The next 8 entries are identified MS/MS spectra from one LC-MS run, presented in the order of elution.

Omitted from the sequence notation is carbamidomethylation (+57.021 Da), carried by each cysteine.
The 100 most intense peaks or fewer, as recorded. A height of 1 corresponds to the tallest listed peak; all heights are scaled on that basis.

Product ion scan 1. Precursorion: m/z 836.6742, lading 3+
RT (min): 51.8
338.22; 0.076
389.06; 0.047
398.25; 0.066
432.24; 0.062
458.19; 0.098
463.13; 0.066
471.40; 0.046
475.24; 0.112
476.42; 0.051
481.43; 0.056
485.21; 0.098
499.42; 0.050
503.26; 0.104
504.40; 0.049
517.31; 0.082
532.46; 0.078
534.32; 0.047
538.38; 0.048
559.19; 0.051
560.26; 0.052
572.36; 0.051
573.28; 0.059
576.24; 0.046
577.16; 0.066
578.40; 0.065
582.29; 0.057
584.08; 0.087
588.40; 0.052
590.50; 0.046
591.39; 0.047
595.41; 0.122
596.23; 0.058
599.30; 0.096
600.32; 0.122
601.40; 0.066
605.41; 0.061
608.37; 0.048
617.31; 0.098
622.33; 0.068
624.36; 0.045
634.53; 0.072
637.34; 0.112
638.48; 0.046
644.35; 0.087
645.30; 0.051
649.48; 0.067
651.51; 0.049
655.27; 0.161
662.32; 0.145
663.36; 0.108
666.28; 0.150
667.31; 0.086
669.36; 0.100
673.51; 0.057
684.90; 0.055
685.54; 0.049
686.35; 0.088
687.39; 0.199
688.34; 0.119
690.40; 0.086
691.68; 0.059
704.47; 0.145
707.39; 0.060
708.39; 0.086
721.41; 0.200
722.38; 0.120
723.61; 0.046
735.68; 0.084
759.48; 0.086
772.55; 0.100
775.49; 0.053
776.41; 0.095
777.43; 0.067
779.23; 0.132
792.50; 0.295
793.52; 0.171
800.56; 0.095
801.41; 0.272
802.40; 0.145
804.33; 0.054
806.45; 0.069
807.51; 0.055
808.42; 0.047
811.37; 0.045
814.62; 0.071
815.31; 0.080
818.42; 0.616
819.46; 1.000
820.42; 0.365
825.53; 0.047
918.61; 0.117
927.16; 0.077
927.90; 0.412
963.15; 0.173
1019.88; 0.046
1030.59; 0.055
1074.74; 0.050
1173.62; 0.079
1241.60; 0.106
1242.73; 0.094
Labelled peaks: y4 = 503.26 | y7 = 804.33 | y18^2+ = 963.15 | b7 = 655.27 | b13 = 1241.60 | y4-H2O = 485.21 | b7-H2O = 637.34 | b7-H2O M+1 = 638.48 | b13 M+1 = 1242.73
Top candidate: TGTNPLAPDSDGDTCSDGDEDVNR
Confidence: very likely, 90%
Mass error: +0.7 ppm
Taxon: Myxococcus xanthus

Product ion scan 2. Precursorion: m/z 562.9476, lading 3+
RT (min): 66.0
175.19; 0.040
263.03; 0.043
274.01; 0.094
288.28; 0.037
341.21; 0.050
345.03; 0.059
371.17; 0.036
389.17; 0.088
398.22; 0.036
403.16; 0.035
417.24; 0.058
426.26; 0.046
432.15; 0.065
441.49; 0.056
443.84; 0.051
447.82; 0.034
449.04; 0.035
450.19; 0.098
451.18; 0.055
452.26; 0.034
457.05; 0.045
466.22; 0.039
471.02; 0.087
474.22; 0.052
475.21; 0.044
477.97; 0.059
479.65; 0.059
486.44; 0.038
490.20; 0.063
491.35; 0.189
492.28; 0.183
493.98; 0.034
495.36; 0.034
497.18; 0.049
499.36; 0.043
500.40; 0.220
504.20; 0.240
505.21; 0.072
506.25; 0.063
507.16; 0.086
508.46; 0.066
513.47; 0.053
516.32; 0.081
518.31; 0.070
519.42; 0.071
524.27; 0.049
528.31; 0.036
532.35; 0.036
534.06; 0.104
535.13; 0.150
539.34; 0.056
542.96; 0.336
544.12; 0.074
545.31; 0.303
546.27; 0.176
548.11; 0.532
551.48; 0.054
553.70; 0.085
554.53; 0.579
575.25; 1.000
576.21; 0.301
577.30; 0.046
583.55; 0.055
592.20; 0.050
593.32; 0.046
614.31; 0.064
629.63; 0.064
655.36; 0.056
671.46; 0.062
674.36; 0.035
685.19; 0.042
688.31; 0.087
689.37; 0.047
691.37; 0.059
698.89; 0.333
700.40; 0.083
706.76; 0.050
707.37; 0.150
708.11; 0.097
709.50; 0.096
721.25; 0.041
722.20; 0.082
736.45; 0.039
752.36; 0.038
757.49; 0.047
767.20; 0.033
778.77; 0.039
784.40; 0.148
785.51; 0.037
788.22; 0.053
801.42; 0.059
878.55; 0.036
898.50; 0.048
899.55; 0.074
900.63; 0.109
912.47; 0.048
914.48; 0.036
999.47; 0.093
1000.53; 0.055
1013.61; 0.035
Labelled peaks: y3 = 389.17 | y4 = 504.20 | y5 = 575.25 | y6 = 688.31 | y9^2+ = 534.06 | y12^2+ = 707.37 | b2 = 274.01 | b6 = 784.40 | b7^2+ = 450.19 | b8 = 999.47 | b8^2+ = 500.40 | b4-H2O = 490.20 | b8-H2O^2+ = 491.35 | y4 M+1 = 505.21 | y5 M+1 = 576.21 | y6 M+1 = 689.37 | b6 M+1 = 785.51 | b8 M+1 = 1000.53
Top candidate: LCPHIYNTIADVDR
Confidence: near certain, 99%
Mass error: +0.8 ppm
Taxon: Myxococcus xanthus

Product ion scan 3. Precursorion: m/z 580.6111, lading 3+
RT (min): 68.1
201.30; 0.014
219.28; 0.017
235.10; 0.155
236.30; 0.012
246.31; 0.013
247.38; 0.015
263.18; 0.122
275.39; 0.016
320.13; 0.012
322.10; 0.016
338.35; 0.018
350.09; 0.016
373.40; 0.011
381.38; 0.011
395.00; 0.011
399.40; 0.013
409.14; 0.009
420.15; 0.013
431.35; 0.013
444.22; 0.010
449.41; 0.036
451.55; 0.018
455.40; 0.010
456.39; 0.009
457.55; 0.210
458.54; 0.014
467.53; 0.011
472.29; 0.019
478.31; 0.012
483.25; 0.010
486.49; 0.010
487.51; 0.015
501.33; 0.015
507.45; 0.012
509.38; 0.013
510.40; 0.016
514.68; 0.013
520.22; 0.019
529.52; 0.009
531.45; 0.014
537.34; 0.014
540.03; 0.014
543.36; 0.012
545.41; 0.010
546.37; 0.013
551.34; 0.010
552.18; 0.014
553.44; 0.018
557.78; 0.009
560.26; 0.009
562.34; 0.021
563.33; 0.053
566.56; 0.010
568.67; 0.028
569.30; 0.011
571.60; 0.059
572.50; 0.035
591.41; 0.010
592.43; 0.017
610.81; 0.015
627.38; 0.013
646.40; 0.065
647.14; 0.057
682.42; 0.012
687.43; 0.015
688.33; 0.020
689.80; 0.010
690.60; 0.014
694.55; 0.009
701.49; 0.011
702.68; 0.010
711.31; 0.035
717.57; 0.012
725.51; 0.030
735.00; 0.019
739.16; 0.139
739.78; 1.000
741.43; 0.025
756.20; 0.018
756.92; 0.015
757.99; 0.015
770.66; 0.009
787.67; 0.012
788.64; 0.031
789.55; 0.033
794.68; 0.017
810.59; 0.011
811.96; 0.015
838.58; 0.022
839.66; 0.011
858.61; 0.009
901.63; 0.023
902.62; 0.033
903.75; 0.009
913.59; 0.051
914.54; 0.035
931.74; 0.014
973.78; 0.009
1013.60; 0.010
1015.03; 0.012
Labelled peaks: y11^2+ = 646.40 | y13^2+ = 739.78 | b2 = 263.18 | b4 = 449.41 | a2 = 235.10
Top candidate: YVGEAMLDTMKPNDR
Confidence: near certain, 99%
Mass error: +5.5 ppm
Taxon: Myxococcus xanthus

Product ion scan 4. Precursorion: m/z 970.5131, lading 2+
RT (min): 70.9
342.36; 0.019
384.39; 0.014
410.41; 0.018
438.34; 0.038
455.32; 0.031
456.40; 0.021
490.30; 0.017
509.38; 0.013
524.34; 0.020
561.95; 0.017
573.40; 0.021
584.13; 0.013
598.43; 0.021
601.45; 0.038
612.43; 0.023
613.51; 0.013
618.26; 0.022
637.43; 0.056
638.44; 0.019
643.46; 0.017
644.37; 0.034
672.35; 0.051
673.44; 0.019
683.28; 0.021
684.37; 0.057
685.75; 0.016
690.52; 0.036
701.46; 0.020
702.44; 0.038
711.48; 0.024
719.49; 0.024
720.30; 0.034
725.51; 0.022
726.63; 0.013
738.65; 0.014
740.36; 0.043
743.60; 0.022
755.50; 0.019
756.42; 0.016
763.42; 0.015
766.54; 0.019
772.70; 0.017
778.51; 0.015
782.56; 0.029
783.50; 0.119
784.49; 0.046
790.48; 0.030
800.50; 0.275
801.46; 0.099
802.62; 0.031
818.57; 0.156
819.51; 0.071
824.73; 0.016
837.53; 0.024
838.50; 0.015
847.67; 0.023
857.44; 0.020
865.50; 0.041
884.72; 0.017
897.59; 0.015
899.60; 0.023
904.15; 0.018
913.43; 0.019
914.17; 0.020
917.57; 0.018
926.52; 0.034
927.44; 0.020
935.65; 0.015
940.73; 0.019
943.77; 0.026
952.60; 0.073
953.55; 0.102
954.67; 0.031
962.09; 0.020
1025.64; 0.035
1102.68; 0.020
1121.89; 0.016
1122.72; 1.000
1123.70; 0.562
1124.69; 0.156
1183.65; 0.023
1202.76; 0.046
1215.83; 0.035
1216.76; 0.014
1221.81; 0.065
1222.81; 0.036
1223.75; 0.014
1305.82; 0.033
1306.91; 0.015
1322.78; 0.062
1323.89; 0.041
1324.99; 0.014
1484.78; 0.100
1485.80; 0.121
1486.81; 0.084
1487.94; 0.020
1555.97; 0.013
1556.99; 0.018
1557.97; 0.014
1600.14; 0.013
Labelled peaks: y5 = 573.40 | y9 = 1025.64 | y10 = 1122.72 | y12 = 1322.78 | y13 = 1485.80 | y13^2+ = 743.60 | b7 = 719.49 | b8 = 818.57 | y6-H2O = 684.37 | y12-NH3 = 1305.82 | b5-NH3 = 438.34 | b6-NH3 = 601.45 | b8-H2O = 800.50 | a8 = 790.48 | b8 M+1 = 819.51 | y10 M+1 = 1123.70 | y12-NH3 M+1 = 1306.91 | y12 M+1 = 1323.89 | y13 M+1 = 1486.81
Top candidate: QGGVLYTVPPPEETSLPR
Confidence: near certain, 99%
Mass error: +3.4 ppm
Taxon: Myxococcus xanthus

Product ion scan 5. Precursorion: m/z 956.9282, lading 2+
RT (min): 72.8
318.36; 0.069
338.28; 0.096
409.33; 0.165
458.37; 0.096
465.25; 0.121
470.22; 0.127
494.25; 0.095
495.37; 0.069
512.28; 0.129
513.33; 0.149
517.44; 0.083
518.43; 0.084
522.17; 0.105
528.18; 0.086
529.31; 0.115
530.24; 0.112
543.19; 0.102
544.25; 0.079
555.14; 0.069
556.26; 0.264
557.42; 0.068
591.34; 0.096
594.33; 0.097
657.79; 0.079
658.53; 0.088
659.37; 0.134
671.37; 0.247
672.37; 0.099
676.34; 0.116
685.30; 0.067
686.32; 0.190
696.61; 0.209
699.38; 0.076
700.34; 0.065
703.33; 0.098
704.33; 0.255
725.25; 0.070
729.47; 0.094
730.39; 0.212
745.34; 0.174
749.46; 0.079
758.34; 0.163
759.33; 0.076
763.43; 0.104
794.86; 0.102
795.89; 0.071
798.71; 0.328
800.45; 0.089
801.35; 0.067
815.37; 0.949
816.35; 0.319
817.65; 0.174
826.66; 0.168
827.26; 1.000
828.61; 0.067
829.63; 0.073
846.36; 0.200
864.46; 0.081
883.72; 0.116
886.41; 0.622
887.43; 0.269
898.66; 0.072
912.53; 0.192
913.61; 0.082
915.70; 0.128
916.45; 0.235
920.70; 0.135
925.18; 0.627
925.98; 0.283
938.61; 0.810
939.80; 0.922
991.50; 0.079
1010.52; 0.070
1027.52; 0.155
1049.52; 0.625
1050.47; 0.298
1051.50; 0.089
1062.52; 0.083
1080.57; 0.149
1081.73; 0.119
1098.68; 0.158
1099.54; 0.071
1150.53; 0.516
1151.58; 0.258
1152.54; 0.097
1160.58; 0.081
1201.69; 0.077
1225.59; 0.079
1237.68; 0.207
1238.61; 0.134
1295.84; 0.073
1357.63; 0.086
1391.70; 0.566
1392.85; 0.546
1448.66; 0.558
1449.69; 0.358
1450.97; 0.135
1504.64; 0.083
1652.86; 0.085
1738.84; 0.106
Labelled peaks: y2 = 338.28 | y3 = 409.33 | y4 = 556.26 | y5 = 671.37 | y6 = 758.34 | y7 = 815.37 | y8 = 886.41 | y9 = 1049.52 | y10 = 1150.53 | y11 = 1237.68 | y13 = 1391.70 | y13^2+ = 696.61 | y14 = 1448.66 | y15^2+ = 798.71 | y16 = 1652.86 | y16^2+ = 827.26 | b3 = 318.36 | b4 = 465.25 | b5 = 522.17 | b7 = 676.34 | b8 = 763.43 | b9 = 864.46 | b10 = 1027.52 | b14 = 1357.63 | b15 = 1504.64 | b17 = 1738.84 | b8-H2O = 745.34 | b9-H2O = 846.36 | b10-NH3 = 1010.52 | b11-H2O = 1080.57 | b13-NH3 = 1225.59 | a5 = 494.25 | a6 = 591.34 | y4 M+1 = 557.42 | y5 M+1 = 672.37 | y6 M+1 = 759.33 | y7 M+1 = 816.35 | y8 M+1 = 887.43 | y9 M+1 = 1050.47 | b11-H2O M+1 = 1081.73 | y10 M+1 = 1151.58 | y11 M+1 = 1238.61 | y13 M+1 = 1392.85 | y14 M+1 = 1449.69
Top candidate: FLGM(+15.99)GPGSTYAGSDFAYR
Confidence: near certain, 99%
Mass error: -2.2 ppm
Taxon: Myxococcus xanthus

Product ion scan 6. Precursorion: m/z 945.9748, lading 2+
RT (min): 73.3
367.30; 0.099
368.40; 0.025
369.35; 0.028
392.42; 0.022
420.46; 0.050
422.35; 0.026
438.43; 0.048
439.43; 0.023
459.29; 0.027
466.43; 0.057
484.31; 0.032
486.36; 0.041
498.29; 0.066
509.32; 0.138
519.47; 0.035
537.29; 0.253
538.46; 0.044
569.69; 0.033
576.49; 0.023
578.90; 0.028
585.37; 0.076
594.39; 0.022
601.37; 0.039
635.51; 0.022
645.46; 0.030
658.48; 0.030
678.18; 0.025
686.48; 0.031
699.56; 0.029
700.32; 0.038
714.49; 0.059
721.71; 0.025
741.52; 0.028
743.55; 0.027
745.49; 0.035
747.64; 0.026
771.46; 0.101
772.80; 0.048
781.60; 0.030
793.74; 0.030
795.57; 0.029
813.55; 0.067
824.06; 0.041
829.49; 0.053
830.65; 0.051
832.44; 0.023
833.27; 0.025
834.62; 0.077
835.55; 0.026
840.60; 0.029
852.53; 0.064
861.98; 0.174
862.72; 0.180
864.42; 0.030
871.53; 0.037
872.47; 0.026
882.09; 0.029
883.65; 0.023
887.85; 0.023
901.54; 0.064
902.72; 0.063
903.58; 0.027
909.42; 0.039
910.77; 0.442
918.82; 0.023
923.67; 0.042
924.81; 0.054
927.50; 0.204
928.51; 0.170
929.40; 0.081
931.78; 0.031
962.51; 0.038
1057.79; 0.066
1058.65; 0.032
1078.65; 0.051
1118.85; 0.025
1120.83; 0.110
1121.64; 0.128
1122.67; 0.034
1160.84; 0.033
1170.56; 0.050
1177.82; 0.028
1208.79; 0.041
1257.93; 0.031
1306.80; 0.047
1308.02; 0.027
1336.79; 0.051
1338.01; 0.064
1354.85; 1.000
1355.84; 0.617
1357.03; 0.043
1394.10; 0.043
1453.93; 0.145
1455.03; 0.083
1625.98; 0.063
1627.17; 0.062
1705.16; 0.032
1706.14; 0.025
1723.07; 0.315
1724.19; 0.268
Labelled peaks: y4 = 484.31 | y5 = 585.37 | y6 = 714.49 | y9 = 1057.79 | y11 = 1257.93 | y12 = 1354.85 | y13 = 1453.93 | y15 = 1625.98 | y16 = 1723.07 | y16^2+ = 861.98 | y17^2+ = 910.77 | b5 = 438.43 | b6 = 537.29 | b9 = 834.62 | b11 = 1078.65 | b12 = 1177.82 | b13 = 1306.80 | y4-H2O = 466.43 | y7-H2O = 795.57 | y12-H2O = 1336.79 | b5-H2O = 420.46 | b6-H2O = 519.47 | a6 = 509.32 | b6 M+1 = 538.46 | b9 M+1 = 835.55 | y9 M+1 = 1058.65 | y12 M+1 = 1355.84 | y13 M+1 = 1455.03 | y15 M+1 = 1627.17 | y16 M+1 = 1724.19
Top candidate: APPGDVPSLDEVETHLSK
Confidence: near certain, 99%
Mass error: -1.1 ppm
Taxon: Myxococcus xanthus

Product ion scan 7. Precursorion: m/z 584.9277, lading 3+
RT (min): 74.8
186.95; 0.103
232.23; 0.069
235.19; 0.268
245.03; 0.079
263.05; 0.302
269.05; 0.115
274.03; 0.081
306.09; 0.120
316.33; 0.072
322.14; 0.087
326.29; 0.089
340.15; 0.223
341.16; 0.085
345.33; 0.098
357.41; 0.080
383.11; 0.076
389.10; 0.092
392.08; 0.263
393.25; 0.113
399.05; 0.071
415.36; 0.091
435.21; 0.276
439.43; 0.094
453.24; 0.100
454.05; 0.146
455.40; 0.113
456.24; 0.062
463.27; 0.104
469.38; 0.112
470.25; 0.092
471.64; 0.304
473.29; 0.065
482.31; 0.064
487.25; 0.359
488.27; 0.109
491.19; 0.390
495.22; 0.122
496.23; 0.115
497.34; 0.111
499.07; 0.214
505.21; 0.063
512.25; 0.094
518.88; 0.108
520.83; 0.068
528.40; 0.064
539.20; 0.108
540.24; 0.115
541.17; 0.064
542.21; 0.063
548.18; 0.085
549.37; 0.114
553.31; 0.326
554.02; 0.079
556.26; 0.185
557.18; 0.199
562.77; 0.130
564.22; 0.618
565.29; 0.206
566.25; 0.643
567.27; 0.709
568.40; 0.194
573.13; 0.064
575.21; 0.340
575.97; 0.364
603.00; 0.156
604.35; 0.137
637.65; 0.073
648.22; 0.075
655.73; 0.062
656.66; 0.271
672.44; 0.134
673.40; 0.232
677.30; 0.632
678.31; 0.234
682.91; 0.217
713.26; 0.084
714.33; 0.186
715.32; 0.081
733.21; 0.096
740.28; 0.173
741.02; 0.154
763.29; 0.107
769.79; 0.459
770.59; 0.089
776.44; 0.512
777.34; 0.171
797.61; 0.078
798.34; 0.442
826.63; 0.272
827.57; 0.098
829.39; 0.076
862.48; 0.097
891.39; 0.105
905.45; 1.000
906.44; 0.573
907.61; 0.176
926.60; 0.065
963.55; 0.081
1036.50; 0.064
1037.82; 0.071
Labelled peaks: y2 = 232.23 | y3 = 345.33 | y4 = 482.31 | y6 = 714.33 | y7 = 829.39 | y7^2+ = 415.36 | y8^2+ = 471.64 | y9^2+ = 553.31 | y10^2+ = 603.00 | y11^2+ = 682.91 | y12^2+ = 740.28 | y13^2+ = 798.34 | y14^2+ = 826.63 | b3 = 274.03 | b4 = 389.10 | b6 = 648.22 | y6 M+1 = 715.32
Top candidate: TGDDCVYLDMTHLGR
Confidence: near certain, 99%
Mass error: +0.3 ppm
Taxon: Myxococcus xanthus

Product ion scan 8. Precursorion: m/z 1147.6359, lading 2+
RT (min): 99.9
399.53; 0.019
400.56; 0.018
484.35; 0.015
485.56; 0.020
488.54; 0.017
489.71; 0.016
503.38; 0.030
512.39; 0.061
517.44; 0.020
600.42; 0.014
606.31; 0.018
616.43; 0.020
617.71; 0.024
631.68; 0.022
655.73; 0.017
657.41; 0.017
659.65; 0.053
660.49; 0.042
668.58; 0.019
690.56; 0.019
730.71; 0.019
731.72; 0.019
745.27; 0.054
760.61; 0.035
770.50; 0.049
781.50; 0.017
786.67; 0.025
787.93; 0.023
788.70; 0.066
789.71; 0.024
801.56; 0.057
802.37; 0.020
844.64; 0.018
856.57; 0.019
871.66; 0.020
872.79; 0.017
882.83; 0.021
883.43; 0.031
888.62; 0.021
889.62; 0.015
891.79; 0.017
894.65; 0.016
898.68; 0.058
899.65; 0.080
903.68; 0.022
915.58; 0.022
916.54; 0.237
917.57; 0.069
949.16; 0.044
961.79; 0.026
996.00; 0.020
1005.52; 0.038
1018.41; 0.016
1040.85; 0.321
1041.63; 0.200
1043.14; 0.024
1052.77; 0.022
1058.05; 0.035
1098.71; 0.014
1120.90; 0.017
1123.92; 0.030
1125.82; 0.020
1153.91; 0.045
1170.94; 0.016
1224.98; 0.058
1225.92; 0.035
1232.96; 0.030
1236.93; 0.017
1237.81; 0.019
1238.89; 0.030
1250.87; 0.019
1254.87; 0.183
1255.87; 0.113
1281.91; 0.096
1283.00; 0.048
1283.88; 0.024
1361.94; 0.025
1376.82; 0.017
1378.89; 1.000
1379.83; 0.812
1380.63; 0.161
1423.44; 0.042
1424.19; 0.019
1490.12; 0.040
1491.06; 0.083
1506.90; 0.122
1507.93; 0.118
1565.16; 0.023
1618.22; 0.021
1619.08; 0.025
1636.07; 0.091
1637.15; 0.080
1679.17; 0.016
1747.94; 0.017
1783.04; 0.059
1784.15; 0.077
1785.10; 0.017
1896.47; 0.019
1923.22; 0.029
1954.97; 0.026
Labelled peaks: y5 = 617.71 | y7 = 801.56 | y10 = 1040.85 | y11 = 1153.91 | y12 = 1224.98 | y13 = 1281.91 | y14 = 1378.89 | y15 = 1506.90 | y16 = 1636.07 | y17 = 1783.04 | y19^2+ = 1005.52 | b5 = 512.39 | b6 = 659.65 | b7 = 788.70 | b8 = 916.54 | b12 = 1254.87 | b16 = 1565.16 | y14-NH3 = 1361.94 | y15-NH3 = 1490.12 | y16-NH3 = 1619.08 | b7-H2O = 770.50 | b8-H2O = 898.68 | b8-NH3 = 899.65 | b10-H2O = 1052.77 | b11-H2O = 1123.92 | a6 = 631.68 | a7 = 760.61 | a8 = 888.62 | b7 M+1 = 789.71 | y7 M+1 = 802.37 | b8 M+1 = 917.57 | y12 M+1 = 1225.92 | b12 M+1 = 1255.87 | y13 M+1 = 1283.00 | y14 M+1 = 1379.83 | y15 M+1 = 1507.93 | y16 M+1 = 1637.15 | y17 M+1 = 1784.15
Top candidate: DGILLFEQPGALPAAALEDLLK
Confidence: near certain, 99%
Mass error: +0.1 ppm
Taxon: Myxococcus xanthus

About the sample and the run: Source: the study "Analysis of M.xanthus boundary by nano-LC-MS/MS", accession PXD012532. This sample is of Myxococcus xanthus DK 1622 origin. The sample: strain: DK1622; material: colony cells from interaction zone; medium: CTT agar (1.5%); pairing: wild type with wild type (non-boundary); genotype: wild type. The proteins underwent trypsin digestion. Setup: LTQ Orbitrap Velos, CID. The fragment scans are low resolution (about ±0.5 m/z).